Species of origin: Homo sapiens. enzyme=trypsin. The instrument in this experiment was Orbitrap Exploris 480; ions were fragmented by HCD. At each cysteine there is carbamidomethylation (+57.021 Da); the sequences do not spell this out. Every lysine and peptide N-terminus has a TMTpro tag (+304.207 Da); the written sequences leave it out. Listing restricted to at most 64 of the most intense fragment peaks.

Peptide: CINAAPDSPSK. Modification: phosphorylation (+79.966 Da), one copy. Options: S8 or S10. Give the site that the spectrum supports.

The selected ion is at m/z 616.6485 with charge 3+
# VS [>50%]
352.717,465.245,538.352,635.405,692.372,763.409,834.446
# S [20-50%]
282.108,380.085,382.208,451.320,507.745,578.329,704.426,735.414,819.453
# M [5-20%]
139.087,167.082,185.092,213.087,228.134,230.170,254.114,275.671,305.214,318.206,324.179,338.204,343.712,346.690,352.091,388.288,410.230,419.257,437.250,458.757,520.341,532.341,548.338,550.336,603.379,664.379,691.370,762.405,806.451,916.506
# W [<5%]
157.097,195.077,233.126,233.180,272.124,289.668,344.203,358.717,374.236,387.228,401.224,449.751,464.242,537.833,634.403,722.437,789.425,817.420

The modification sits at S8, so the peptide is CINAAPDS[Phospho]PSK. The site that agrees with y3^2 at 318.206, y2 at 538.352 and y3 at 635.405 is S8 and not S10.

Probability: 99%
Interpreted peaks: 451.320 y1 | 538.352 y2 | 635.405 y3 | 318.206 y3^2 | 507.745 y6^2 | 465.245 b1 | 578.329 b2 | 692.372 b3 | 763.409 b4 | 834.446 b5 | 520.341 y2-H2O | 704.426 y4-H3PO4 | 352.717 y4-H3PO4^2 | 819.453 y5-H3PO4 | 410.230 y5-H3PO4^2 | 916.506 y6-H3PO4 | 458.757 y6-H3PO4^2 | 817.420 b5-NH3 | 437.250 a1 | 550.336 a2 | 664.379 a3 | 735.414 a4 | 806.451 a5 | 157.097 PS-CO internal | 167.082 PS-H2O internal | 185.092 PS internal | 213.087 PD internal | 228.134 IN internal | 352.091 S[Phospho]PS internal | 380.085 PDS[Phospho] internal | 305.214 whole tag